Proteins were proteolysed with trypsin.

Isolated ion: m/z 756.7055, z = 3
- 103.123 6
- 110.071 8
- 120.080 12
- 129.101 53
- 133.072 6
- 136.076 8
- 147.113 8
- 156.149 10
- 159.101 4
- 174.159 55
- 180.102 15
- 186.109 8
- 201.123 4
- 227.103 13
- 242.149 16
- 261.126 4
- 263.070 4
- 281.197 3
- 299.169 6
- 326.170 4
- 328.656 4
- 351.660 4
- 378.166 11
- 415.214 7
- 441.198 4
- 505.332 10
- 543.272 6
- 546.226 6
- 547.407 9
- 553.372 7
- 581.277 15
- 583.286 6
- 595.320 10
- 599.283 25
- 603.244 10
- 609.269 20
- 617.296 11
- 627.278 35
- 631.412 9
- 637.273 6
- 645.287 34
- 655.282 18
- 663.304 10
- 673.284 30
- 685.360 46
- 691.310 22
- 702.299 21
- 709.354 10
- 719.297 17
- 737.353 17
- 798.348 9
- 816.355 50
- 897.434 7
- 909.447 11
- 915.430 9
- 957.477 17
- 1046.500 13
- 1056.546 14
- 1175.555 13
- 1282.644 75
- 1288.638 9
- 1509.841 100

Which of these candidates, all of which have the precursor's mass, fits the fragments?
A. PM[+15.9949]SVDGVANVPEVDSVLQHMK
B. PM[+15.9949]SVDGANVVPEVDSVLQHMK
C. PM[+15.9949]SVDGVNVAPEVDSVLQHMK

Option: C; peptide: PM[+15.9949]SVDGVNVAPEVDSVLQHMK.

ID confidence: 85%
Also possible: P[+15.9949]MSVDGVNVAPEVDSVLQHMK (10%)
Marked peaks (best match): 1282.644 y11, 129.101 y1-H2O, 816.355 b8, 702.299 b7, 957.477 y8, 1056.546 y9, 603.244 b6, 798.348 b8-H2O, 915.430 b9, 110.071 immonium H, 147.113 y1, 415.214 y3, 546.226 b5, 543.272 y4, 441.198 int PEVD, 261.126 y2-NH3, 326.170 int PEV